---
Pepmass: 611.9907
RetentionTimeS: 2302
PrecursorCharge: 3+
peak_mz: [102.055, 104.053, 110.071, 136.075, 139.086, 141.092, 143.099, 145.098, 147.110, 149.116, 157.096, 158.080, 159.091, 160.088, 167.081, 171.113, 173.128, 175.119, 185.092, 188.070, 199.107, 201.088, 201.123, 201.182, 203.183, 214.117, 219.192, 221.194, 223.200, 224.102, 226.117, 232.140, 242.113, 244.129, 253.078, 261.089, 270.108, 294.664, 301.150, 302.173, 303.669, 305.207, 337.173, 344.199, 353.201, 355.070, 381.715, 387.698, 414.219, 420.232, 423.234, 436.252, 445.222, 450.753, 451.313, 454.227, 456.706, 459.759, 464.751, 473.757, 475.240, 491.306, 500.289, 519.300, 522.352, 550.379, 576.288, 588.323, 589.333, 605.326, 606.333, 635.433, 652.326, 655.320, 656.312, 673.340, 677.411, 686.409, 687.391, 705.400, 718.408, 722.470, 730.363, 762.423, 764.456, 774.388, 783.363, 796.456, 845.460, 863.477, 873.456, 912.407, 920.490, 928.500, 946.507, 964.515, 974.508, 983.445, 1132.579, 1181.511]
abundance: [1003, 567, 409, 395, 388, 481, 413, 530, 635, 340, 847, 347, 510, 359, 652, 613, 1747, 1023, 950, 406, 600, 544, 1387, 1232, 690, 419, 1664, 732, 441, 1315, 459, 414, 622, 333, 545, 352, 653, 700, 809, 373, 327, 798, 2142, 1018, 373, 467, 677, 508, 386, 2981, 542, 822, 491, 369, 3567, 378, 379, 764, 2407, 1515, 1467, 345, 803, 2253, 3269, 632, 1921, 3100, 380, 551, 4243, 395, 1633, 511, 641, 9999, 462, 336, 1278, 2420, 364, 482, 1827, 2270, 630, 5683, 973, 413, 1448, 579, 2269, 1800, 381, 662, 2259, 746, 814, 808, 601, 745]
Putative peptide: [+304.2054]-MSEMEAESLAK[+304.2054]
P(correct): 90%
Runners-up: none
Modified residues: an iTRAQ 8-plex tag on the N-terminus and an iTRAQ 8-plex tag on K11; Elemental formula: C63[13C]14H132N18[15N]2O26S2; Monoisotopic mass: 1832.9473 Da; Error: +1.6 ppm; Intensity explained: 15%; Bond coverage: 9 of 10; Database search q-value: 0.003; Protein's organism: Penaeus vannamei
Ions assigned:
  451.313 y1
  522.352 y2
  912.407 b5
  652.326 b3
  102.055 immonium E
  783.363 b4
  436.252 b1
  983.445 b6
  1181.511 b8-H2O
  104.053 immonium M
  722.470 y4
  635.433 y3

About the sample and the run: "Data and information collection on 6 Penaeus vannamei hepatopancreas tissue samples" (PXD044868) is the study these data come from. Species: Penaeus vannamei. Experimental condition: material: hepatopancreas; treatment: white spot syndrome virus infection; time: 12 h post infection. Proteolysis: trypsin. Acquisition instrument: Q Exactive HF.